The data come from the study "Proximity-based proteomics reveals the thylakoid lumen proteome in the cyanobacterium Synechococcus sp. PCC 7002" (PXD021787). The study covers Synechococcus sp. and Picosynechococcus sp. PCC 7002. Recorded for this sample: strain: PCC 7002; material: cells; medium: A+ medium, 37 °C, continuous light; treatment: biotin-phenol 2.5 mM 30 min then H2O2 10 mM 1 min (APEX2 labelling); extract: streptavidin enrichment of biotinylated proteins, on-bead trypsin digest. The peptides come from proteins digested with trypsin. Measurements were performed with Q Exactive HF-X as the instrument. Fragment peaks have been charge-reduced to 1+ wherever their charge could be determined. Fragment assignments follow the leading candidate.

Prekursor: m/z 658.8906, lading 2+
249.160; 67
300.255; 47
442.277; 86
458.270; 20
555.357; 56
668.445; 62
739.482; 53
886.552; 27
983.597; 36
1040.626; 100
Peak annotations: a2 249.160; y4 442.277; y5 555.357; y6 668.445; y7 739.482; y8 886.552; y9 983.597; y10 1040.626
Proposed peptide: LYGPFALLGPLR (99%)
Elemental formula: C65H101N15O14
Calculated mass: 1315.7652 Da
Bonds covered: 7 of 11
Protein: Photosystem I reaction center subunit XI (psaL, Q54753)
Location: 56-67
Termini: one end was not made by the enzyme
Residues whose order the peaks leave open: L1-Y2, G9-R12